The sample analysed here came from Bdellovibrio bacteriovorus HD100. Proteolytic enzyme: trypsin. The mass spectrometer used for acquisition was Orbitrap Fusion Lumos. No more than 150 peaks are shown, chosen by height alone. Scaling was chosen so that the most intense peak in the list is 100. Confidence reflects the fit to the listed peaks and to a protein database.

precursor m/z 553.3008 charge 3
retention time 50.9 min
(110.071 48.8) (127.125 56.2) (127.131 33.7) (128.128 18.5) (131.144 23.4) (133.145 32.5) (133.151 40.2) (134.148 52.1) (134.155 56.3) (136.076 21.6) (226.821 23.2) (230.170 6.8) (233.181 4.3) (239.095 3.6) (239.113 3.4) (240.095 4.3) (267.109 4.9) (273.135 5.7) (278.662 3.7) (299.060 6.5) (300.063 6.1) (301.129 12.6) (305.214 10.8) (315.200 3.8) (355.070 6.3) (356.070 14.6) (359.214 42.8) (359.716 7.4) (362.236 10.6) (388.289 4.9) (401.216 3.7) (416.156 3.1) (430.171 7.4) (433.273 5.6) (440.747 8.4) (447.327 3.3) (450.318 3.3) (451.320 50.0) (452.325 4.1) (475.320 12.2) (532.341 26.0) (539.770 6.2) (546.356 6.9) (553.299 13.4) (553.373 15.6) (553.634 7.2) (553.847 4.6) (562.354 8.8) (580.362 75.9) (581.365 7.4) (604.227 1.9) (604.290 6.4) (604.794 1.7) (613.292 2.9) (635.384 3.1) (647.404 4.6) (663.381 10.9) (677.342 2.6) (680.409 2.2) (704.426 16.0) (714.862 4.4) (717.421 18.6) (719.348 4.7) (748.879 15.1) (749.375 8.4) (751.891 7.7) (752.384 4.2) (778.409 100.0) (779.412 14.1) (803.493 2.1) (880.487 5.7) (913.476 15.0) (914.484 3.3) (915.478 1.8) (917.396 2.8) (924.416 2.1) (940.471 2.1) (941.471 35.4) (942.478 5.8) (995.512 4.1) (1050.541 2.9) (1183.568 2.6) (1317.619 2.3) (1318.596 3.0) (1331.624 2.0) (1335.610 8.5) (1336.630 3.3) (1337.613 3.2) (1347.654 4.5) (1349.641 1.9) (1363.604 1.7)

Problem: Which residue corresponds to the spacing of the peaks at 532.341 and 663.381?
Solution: The peaks are 131.040 apart, matching methionine (M) with residue mass 131.040.

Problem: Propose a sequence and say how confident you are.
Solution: (+304.21)-GLGMDYHEK(+304.21)
Est. probability: 0.99
Next best: n/a

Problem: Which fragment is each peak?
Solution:
110.071 → imm. H
127.125 → reporter ion
127.131 → reporter ion
128.128 → reporter ion
131.144 → reporter ion
133.145 → reporter ion
133.151 → reporter ion
134.148 → reporter ion
134.155 → reporter ion
136.076 → imm. Y
239.113 → internal HE-28
267.109 → internal HE
273.135 → internal YH-28
301.129 → internal YH
305.214 → whole tag
359.214 → y3^2
359.716 → y3^2 13C
362.236 → b1
416.156 → internal DYH
430.171 → internal YHE
440.747 → y4^2
447.327 → a2
451.320 → y1
452.325 → y1 13C
475.320 → b2
532.341 → b3
539.770 → b7^2
553.299 → p^3
553.634 → p^3 13C
562.354 → y2-18
580.362 → y2
581.365 → y2 13C
604.290 → b8^2
604.794 → b8^2 13C
635.384 → a4
663.381 → b4
717.421 → y3
778.409 → b5
779.412 → b5 13C
880.487 → y4
913.476 → a6
914.484 → a6 13C
941.471 → b6
942.478 → b6 13C
995.512 → y5
1183.568 → y7

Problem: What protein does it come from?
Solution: tRNA-specific 2-thiouridylase MnmA (mnmA, Q6MLR7), residues 254 to 262.

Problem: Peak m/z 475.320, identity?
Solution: The ion observed at m/z 475.320 is b2. It represents the first 2 residues (GL), charge 1+.